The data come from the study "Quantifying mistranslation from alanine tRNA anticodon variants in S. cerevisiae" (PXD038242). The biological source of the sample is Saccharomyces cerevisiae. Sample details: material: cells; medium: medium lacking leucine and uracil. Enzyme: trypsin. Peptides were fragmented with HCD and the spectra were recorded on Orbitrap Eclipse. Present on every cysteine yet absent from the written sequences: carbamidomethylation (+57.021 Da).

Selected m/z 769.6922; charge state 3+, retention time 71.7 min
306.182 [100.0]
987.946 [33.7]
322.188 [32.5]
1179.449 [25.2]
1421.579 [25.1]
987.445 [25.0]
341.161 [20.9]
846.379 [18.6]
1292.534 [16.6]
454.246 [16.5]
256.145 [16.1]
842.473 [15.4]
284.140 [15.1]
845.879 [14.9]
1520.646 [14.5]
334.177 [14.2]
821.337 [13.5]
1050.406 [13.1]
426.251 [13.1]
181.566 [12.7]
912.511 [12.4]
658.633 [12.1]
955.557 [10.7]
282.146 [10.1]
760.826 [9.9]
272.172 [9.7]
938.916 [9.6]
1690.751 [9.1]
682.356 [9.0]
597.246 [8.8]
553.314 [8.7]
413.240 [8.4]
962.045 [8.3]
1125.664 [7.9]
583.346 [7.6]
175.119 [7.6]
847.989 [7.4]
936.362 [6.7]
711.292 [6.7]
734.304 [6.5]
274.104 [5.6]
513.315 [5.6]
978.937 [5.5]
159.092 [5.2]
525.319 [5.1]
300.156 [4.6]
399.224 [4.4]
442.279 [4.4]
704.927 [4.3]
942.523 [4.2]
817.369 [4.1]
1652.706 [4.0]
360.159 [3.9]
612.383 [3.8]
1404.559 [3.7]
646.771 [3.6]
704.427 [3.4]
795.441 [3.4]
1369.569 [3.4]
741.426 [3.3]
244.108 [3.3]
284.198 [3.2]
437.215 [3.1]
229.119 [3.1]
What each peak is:
- 175.119: y1
- 322.188: y2
- 437.215: y3
- 597.246: y4
- 734.304: y5
- 821.337: y6
- 936.362: y7
- 1050.406: y8
- 1179.449: y9
- 1292.534: y10
- 646.771: y10^2
- 1421.579: y11
- 711.292: y11^2
- 1520.646: y12
- 760.826: y12^2
- 817.369: y13^2
- 1690.751: y14
- 845.879: y14^2
- 938.916: y15^2
- 987.445: y16^2
- 658.633: y16^3
- 334.177: b2
- 1404.559: y11-NH3
- 978.937: y16-NH3^2
- 300.156: b4-H2O^2
- 306.182: a2
- 229.119: int VE
- 244.108: int WG
- 256.145: int PW-CO
- 284.140: int PW
- 341.161: int PWG
- 399.224: int GLVE
- 454.246: int PWGL
- 553.314: int PWGLV
- 682.356: int PWGLVE
- 159.092: immonium W
- 846.379: y14^2+i
- 987.946: y16^2+i
Top candidate: K(+42.01)YPWGLVEIENDSHCDFR, 99%
PTMs: acetylation on K1
Chemical formula: C103H147N27O32S
Theoretical neutral mass: 2306.0426 Da
Mass error: +5.3 ppm
Bonds covered: 16 of 17
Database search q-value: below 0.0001
Protein match: Cell division control protein 12 (CDC12, P32468)
Species: Saccharomyces cerevisiae